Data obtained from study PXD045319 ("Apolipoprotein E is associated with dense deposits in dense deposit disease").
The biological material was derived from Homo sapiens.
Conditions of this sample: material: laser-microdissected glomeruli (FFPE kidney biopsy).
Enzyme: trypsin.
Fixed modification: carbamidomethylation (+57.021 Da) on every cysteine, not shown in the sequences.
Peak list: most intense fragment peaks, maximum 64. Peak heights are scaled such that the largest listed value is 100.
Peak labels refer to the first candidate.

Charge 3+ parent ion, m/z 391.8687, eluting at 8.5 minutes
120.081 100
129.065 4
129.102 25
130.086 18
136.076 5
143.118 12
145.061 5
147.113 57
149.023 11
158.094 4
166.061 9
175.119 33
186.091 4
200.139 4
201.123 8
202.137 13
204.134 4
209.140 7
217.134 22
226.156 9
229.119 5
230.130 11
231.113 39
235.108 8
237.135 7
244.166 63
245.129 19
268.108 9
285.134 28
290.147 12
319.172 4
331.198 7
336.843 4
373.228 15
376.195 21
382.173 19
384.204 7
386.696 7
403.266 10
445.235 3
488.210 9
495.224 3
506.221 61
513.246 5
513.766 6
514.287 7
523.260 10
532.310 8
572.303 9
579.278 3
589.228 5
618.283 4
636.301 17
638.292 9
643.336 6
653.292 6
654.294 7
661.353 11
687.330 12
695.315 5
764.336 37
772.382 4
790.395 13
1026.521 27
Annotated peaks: 120.081: Imm-F | 147.113: y1 | 285.134: b2 | 1026.521: y9 | 129.102: y1-H2O | 130.086: y1-NH3 | 790.395: y7 | 202.137: y4 2+ | 661.353: y6 | 403.266: y4 | 532.310: y5 | 384.204: b3 | 386.696: y7-H2O 2+ | 643.336: y6-H2O | 513.766: y9 2+ | 513.246: b4 | 772.382: y7-H2O | 204.134: y2 | 495.224: int(HVEE) | 445.235: y8 2+
Call: FHVEEEGK[Methyl]GK
Confidence: 80%